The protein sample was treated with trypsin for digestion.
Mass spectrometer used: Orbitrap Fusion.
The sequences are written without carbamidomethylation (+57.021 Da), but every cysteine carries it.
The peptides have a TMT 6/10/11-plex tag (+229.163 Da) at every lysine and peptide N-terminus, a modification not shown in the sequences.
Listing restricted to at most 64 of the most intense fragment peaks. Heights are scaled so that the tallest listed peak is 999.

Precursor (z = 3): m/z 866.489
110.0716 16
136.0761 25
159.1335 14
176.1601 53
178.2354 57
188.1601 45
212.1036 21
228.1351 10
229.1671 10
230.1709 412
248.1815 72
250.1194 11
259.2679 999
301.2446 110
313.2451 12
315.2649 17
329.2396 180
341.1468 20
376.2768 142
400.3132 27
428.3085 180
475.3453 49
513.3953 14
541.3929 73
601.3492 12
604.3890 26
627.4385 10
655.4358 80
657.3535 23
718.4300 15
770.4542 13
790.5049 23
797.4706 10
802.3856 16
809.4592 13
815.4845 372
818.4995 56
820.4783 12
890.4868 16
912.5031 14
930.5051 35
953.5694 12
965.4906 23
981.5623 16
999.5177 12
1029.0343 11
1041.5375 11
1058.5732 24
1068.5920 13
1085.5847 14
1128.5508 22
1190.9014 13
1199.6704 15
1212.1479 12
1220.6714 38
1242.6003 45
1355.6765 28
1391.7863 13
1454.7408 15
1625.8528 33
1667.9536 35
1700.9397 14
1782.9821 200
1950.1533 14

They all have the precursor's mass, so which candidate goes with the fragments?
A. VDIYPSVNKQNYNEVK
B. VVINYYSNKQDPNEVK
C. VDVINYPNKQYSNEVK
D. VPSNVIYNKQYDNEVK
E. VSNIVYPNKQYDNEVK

Which one? B, VVINYYSNKQDPNEVK. Series b and y, matched ions: 5 for A, 20 for B, 7 for C, 5 for D and 5 for E.

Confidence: secure
Identified fragments: {"imm(Y)": 136.0761, "internal PN": 212.1036, "internal IN": 228.1351, "cleaved tag": 230.1709, "a1": 301.2446, "b1": 329.2396, "internal QDP": 341.1468, "y1": 376.2768, "a2": 400.3132, "b2": 428.3085, "y2": 475.3453, "a3": 513.3953, "b3": 541.3929, "internal KQD": 601.3492, "y3": 604.3890, "a4": 627.4385, "b4": 655.4358, "y4": 718.4300, "b9^2": 770.4542, "a5": 790.5049, "y5-H2O": 797.4706, "y5": 815.4845, "b5": 818.4995, "y11^2": 890.4868, "y6-H2O": 912.5031, "y6": 930.5051, "a6": 953.5694, "b6": 981.5623, "y13^2": 1029.0343, "y7-NH3": 1041.5375, "y7": 1058.5732, "b7": 1068.5920, "y14^2": 1085.5847, "b10": 1667.9536, "b11": 1782.9821}